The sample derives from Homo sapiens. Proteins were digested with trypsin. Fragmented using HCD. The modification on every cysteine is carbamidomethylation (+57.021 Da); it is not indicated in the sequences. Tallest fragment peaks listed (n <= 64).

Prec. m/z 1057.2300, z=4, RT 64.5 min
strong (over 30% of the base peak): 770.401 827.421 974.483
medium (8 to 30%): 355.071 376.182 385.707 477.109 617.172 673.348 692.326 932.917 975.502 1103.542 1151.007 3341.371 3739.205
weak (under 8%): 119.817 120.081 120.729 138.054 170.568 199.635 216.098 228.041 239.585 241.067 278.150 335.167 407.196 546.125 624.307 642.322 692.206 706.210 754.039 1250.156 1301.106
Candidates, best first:
1. CMDSSAAFLQ(+0.98)GLWQHYHPGLPPPDVADMEFGPPTVNDK [outside chance, 30%]
2. CMDSSAAFLQGLWQ(+0.98)HYHPGLPPPDVADMEFGPPTVNDK [outside chance, 25%]
The fragments leave the site open.
Precursor neutral mass: 4224.891 Da
Annotated peaks for the first candidate:
y3 +NDK: 376.182
y6 +PTV: 673.348
y7 +P: 770.401
y7++: 385.707
y8 +G: 827.421
y9 +F: 974.483
y10 +E: 1103.542
b20++: 1151.007
immonium F: 120.081